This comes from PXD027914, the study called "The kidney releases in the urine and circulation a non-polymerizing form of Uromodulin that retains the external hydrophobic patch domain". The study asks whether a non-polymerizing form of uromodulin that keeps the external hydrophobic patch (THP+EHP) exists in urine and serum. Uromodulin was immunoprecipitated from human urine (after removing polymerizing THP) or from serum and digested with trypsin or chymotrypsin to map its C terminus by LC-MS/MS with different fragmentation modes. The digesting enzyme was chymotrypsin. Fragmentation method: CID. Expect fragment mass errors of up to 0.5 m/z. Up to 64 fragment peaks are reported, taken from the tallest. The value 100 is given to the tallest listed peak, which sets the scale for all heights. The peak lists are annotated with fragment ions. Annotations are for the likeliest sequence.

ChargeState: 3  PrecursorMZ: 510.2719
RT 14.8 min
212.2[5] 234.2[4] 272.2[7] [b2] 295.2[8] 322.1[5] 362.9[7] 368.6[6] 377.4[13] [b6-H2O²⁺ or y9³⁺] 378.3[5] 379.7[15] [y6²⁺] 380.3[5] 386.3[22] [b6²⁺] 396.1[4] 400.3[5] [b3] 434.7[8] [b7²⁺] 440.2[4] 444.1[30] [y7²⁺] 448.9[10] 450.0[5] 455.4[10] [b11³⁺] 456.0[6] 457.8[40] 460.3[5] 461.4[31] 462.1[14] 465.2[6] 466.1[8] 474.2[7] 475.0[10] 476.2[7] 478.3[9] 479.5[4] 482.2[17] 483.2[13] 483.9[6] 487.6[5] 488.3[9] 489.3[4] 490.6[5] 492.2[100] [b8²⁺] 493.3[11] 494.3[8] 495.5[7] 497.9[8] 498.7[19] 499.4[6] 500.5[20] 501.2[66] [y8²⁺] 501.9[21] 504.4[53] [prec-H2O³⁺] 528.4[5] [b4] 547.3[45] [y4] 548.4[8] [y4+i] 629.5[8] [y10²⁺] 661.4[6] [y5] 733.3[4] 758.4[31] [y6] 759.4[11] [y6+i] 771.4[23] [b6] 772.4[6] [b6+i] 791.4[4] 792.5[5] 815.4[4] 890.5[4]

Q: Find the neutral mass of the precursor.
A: Computed: 1527.794 Da. Method: (m/z − 1.00728) × 3.

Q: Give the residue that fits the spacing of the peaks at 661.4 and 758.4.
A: The spacing of 97.0 matches proline (P), whose residue mass is 97.1.

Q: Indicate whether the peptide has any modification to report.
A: Negative.

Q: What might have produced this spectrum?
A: RDKKNEPNPQRF (secure)

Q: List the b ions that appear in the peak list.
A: b2, b3, b4, b6, b7, b8 and b11.